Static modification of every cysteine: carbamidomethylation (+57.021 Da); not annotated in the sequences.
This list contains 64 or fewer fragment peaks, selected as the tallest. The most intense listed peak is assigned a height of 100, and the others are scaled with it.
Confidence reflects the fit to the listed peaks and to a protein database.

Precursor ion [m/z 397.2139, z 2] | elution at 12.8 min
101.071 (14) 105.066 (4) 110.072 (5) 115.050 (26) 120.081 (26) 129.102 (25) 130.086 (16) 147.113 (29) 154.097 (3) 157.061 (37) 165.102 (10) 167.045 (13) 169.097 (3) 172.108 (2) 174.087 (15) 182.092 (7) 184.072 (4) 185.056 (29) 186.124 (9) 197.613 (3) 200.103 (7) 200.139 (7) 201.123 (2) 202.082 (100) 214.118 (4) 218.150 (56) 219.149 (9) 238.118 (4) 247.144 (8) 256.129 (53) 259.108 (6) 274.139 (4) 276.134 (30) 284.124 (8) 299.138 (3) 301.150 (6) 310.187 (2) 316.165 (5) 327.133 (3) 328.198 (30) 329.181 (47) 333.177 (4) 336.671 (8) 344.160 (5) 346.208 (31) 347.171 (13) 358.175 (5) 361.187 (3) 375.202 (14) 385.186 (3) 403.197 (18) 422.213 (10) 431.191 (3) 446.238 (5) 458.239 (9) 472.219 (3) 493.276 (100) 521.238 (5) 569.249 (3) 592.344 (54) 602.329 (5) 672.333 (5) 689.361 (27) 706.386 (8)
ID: SNVFQAK
How sure: firm
Modifications: none
Monoisotopic mass: 792.4130 Da
Mass error: +0.3 ppm
From protein: DDB1- and CUL4-associated factor 8 (DCAF8, Q5TAQ9)
Organism: Homo sapiens
Residues the ladder does not order: none
Matched peaks: imm(Q) (101.071), imm(F) (120.081), y1-H2O (129.102), y1-NH3 (130.086), y1 (147.113), internal QA-CO (172.108), a2 (174.087), b2-H2O (184.072), b2-NH3 (185.056), internal NV-CO (186.124), internal QA (200.103), y2-H2O (200.139), y2-NH3 (201.123), b2 (202.082), internal NV (214.118), y2 (218.150), y4^2+ (247.144), internal FQ (276.134), b3-NH3 (284.124), b3 (301.150), y3-H2O (328.198), y3-NH3 (329.181), y3 (346.208), internal FQA (347.171), internal NVF (361.187), internal VFQ (375.202), b4-NH3 (431.191), internal VFQA (446.238), y4 (493.276), y5 (592.344), y6-NH3 (689.361), y6 (706.386)

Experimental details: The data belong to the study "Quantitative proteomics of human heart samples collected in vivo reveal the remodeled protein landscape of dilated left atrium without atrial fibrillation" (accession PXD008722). The specimen is from Homo sapiens. Conditions of this sample: material: right atrium biopsy; clinical group: mitral valve regurgitation; fraction: 1. The protease here was trypsin. The mass spectrometer used was Q Exactive, with HCD as the fragmentation method.